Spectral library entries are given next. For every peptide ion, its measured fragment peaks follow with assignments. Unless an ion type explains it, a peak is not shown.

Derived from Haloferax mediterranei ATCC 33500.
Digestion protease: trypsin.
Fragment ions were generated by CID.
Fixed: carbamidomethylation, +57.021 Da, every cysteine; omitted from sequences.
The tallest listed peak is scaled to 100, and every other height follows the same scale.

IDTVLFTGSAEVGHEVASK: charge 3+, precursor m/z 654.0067
72.080	9	immonium V
86.096	100	immonium L/I
120.078	25	immonium F
129.101	9	y1-H2O
147.113	11	y1
159.074	4	internal-TG
201.123	23	a2
229.116	25	b2
234.145	14	y2
249.122	4	internal-FT
305.178	4	y3
312.156	21	b3-H2O
330.163	20	b3
401.237	7	a4
411.221	16	b4-H2O
429.234	13	b4
469.242	5	y9-H2O^2+
513.762	4	y10^2+
524.300	4	b5-H2O
533.293	6	y5
542.316	5	b5
585.787	19	y12^2+
636.315	31	y13^2+
648.012	10	parent-H2O^3+
648.339	29	parent-NH3^3+
709.851	32	y14^2+
710.346	44	y7-NH3
727.379	5	y7
766.390	33	y15^2+
766.889	42	y15^2+ isotope
815.924	8	y16^2+
826.441	6	y8
866.448	22	y17^2+
923.960	11	y18^2+
955.473	4	y9
1026.518	4	y10
1271.609	4	y13
Confidence in the match: high

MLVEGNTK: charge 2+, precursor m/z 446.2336
72.078	12	immonium V
84.043	8	immonium E-H2O
86.096	20	immonium L/I
104.053	31	immonium M
185.166	4	internal-LV-CO
213.158	5	internal-LV
217.135	100	a2
245.132	46	b2
248.156	7	y2
344.200	9	b3
419.226	10	y4
437.231	8	parent-H2O^2+
455.224	4	b4-H2O
473.239	9	b4
530.255	12	b5
548.263	27	y5
647.338	62	y6
760.420	14	y7
Confidence in the match: high

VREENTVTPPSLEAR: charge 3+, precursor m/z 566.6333
60.043	10	immonium S
70.065	47	immonium P
72.080	57	immonium V
112.086	7	immonium R-NH3
201.123	7	internal-TV
246.154	11	y2
336.686	34	y6^2+
365.179	18	b6^2+
385.214	100	b3
405.706	20	b7-H2O^2+
427.225	10	y8-NH3^2+
435.736	41	y8^2+
456.236	14	b8-H2O^2+
465.239	40	b8^2+
514.267	12	b4
524.269	6	internal-PPSLE
560.625	8	parent-H2O^3+
628.306	9	b5
672.366	39	y6
711.342	12	b6-H2O
729.349	37	b6
752.392	6	y7-NH3
769.418	69	y7
828.431	23	b7
870.460	37	y8
911.462	8	b8-H2O
929.467	29	b8
Confidence in the match: high